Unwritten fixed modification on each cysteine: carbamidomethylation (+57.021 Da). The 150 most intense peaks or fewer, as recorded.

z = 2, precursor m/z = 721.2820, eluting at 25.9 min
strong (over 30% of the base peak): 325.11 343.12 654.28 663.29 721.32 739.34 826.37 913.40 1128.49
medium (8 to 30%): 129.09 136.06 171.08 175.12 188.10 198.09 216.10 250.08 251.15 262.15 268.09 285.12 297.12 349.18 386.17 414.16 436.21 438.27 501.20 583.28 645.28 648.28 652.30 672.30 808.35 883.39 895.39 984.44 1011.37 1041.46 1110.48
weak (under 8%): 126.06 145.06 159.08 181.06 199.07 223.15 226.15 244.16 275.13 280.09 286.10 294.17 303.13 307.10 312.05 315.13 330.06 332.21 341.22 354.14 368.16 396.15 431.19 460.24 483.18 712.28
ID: QSSGASSSS[Phospho]FSSSR [fairly high] or QSSGASSS[Phospho]SFSSSR [very low]
Same sequence; the site is what is uncertain.
Formula: C52H85N18O28P; Theoretical neutral mass: 1440.5518 Da; Source protein: ATP-dependent RNA helicase DDX3X (DDX3X, O00571); Organism: Homo sapiens; Precursor neutral mass: 1440.549 Da; Stretches of unproven order: Q1-S2, G4-A5, S6-S9
Peak annotations, taking the likeliest candidate: 175.12 y(1) | 262.15 y(2) | 349.18 y(3) | 436.21 y(4) | 583.28 y(5) | 1011.37 y(9) | 216.10 b(2) | 303.13 b(3) | 431.19 b(5) | 652.30 y(6)-98 | 739.34 y(7)-98 | 826.37 y(8)-98 | 913.40 y(9)-98 | 984.44 y(10)-98 | 1041.46 y(11)-98 | 1128.49 y(12)-98 | 198.09 b(2)-18 | 199.07 b(2)-17 | 285.12 b(3)-18 | 286.10 b(3)-17 | 343.12 b(4)-17 | 414.16 b(5)-17 | 501.20 b(6)-17 | 188.10 a(2) | 275.13 a(3) | 672.30 p-98(2+) | 712.28 p-18(2+) | 145.06 int. SG | 159.08 int. AS

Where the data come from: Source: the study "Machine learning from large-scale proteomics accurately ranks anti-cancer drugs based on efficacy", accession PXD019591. The biological material was derived from Homo sapiens. Sample conditions: material: cancer cell line. The proteins were cleaved with trypsin. Spectra were acquired on Q Exactive Plus.